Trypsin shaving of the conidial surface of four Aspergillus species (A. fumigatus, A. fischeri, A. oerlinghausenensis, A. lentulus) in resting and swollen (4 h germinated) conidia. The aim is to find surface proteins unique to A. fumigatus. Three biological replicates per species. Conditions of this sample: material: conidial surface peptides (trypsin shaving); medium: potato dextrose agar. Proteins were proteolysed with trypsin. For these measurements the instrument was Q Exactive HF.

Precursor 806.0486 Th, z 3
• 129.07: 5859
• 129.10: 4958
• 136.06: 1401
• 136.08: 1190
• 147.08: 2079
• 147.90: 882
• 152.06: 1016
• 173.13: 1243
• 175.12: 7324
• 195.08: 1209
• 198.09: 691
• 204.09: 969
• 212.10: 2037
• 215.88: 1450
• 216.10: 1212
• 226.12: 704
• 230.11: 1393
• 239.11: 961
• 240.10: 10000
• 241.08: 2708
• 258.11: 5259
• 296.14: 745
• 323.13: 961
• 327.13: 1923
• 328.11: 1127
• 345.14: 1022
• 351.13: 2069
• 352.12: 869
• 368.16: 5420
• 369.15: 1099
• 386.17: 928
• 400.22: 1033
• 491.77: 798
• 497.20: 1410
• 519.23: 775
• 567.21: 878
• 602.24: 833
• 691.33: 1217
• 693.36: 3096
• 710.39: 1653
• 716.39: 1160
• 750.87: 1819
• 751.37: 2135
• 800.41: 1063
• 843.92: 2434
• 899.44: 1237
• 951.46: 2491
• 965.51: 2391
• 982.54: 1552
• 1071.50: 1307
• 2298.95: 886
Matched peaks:
y1+ +R: 175.12
y9+: 982.54
y9++: 491.77
y14++: 693.36
y15++ +D: 750.87
y16++ +V: 800.41
y17++ +S: 843.92
y19++ +SQ: 951.46
b2+ +EQ: 258.11
b3+ +Q: 386.17
b5+ +ES: 602.24
y6-NH3+: 710.39
y9-NH3+: 965.51
y18-NH3++: 899.44
y21-NH3++: 1071.50
b2-H2O+: 240.10
b2-NH3+: 241.08
b3-H2O+: 368.16
b4-H2O+: 497.20
a2+: 230.11
internal SQ-H2O: 198.09
internal SQ: 216.10
internal QES-H2O: 327.13
internal QES: 345.14
y15++ iso1: 751.37
Candidates: {"EQQESQSVDASGSTPASPAIRDR": "90%"}
Modified residues: none
Chemical formula: C96H158N32O41
Precursor mass error: -0.9 ppm
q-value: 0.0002
Observed mass: 2415.124 Da